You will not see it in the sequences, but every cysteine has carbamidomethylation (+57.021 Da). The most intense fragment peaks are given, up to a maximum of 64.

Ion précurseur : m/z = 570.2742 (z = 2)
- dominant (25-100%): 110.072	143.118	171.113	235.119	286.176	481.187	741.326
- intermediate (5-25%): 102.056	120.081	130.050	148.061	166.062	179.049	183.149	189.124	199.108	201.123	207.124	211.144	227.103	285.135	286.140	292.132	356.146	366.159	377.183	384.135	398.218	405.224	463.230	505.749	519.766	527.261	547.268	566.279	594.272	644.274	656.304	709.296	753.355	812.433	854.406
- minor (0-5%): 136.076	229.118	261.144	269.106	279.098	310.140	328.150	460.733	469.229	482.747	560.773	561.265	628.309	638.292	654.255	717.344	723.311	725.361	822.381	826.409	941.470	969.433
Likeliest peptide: AVDIPHMDIE [very high]
Precursor error: +0.9 ppm
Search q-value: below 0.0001
Protein: Large ribosomal subunit protein uL1 (RPL10A, P62906)
Organism: Homo sapiens
Cleavage: one end was not made by the enzyme
Assigned peaks: 102.056 [immonium E], 110.072 [immonium H], 130.050 [y1-H2O], 143.118 [a2], 148.061 [y1], 171.113 [b2], 261.144 [y2], 286.140 [b3], 366.159 [int PHM], 384.135 [int HMD], 463.230 [int DIPH], 481.187 [int PHMD], 561.265 [p-H2O(2+)], 594.272 [int PHMDI], 644.274 [y5], 723.311 [y6-H2O], 741.326 [y6], 854.406 [y7], 969.433 [y8]

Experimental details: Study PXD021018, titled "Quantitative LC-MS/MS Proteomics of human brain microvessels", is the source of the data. Taxon: Homo sapiens. Experimental condition: material: brain microvessels; extract: tryptic peptides (FASP). For digestion, trypsin was used. Mass spectrometer: Q Exactive HF. Fragmentation method: HCD.